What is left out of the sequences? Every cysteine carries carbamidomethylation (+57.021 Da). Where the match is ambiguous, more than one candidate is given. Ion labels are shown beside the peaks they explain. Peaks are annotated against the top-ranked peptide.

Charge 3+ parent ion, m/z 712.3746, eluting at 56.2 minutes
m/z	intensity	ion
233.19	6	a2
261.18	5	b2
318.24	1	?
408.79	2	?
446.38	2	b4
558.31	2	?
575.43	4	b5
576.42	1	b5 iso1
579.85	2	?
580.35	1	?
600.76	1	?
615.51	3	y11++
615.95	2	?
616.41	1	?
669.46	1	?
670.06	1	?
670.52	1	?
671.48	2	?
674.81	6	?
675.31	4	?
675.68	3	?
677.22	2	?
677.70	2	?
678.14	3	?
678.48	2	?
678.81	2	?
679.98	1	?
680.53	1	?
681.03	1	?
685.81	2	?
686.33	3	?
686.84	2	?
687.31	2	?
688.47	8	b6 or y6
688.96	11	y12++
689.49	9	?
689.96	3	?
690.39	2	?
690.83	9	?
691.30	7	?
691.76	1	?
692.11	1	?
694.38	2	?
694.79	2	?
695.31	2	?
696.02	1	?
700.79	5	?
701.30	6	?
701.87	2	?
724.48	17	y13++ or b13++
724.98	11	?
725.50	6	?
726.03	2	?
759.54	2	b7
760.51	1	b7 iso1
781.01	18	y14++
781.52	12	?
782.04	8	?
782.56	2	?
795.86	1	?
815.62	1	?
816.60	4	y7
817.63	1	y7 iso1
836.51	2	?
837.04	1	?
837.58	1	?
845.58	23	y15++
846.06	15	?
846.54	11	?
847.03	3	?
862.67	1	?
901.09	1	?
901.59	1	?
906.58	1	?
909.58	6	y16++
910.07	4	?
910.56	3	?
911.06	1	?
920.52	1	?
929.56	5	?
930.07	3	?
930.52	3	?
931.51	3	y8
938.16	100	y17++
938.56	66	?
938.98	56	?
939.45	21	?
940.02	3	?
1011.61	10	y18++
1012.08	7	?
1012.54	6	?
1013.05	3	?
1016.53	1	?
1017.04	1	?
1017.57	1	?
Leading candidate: LFGQEIAFANIDKPMIEQA
Confidence: 0.99
Formula: C97H151N23O29S; Error: +11.7 ppm; Intensity explained: 38%; Backbone bonds with an ion: 9 of 18; Precursor neutral mass: 2134.102 Da

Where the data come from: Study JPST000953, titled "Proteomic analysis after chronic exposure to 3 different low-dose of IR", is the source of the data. Experimental condition: organism: Oryzias latipes; material: whole body. Enzyme used for proteolysis: trypsin. Fragment m/z values are accurate only to about 0.5.